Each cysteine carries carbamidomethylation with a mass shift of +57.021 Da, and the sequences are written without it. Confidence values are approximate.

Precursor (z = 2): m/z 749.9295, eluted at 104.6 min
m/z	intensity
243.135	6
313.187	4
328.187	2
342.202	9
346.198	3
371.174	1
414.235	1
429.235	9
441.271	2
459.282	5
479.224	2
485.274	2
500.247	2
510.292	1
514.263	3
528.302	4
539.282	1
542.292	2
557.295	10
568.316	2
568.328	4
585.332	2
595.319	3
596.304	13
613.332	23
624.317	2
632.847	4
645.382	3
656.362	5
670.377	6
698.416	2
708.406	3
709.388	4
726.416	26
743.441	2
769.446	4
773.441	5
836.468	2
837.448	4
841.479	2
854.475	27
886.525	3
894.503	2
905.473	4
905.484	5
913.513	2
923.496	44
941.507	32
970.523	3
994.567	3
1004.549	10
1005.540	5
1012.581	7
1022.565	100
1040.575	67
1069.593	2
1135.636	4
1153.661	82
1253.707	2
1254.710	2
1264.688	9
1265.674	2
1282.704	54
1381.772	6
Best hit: QAISNVIQSVLEVV
How sure: 0.99
Formula: C66H115N17O22
Mass error: +2.8 ppm
Intensity explained: 86%
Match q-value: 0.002
Protein: Uncharacterized protein (A0A6M4B9V7)
Residues: 154-167
Measured neutral mass: 1497.844 Da
Residues whose order the peaks leave open: Q1-I3, S4-N5
Identified fragments:
1022.565 → b10-H2O
1153.661 → b11
1040.575 → b10
1282.704 → b12
923.496 → b9-H2O
941.507 → b9
854.475 → b8
726.416 → b7
613.332 → b6
596.304 → b6-NH3
342.202 → internal VLE
1264.688 → b12-H2O
429.235 → internal SVLE
1012.581 → a10
243.135 → internal LE
1381.772 → b13
459.282 → y4
773.441 → y7
313.187 → b3
709.388 → b7-NH3
837.448 → b8-NH3
346.198 → y3
708.406 → b7-H2O
645.382 → y6
886.525 → y8
595.319 → b6-H2O
514.263 → b5
585.332 → a6
1254.710 → a12
328.187 → y3-H2O
441.271 → y4-H2O
1265.674 → b12-NH3
698.416 → a7
836.468 → b8-H2O
913.513 → a9
414.235 → internal ISNV

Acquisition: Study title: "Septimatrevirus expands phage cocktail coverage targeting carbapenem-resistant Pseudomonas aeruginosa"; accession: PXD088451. Proteins extracted in SDT buffer at 95°C, FASP digestion with trypsin, peptides extracted with formic acid/acetonitrile into PEG-preloaded vials; nanoLC (RSLC, 2-column, 108 min) DDA on timsTOF HT. Protease used: trypsin. The mass spectrometer used for acquisition was timsTOF HT.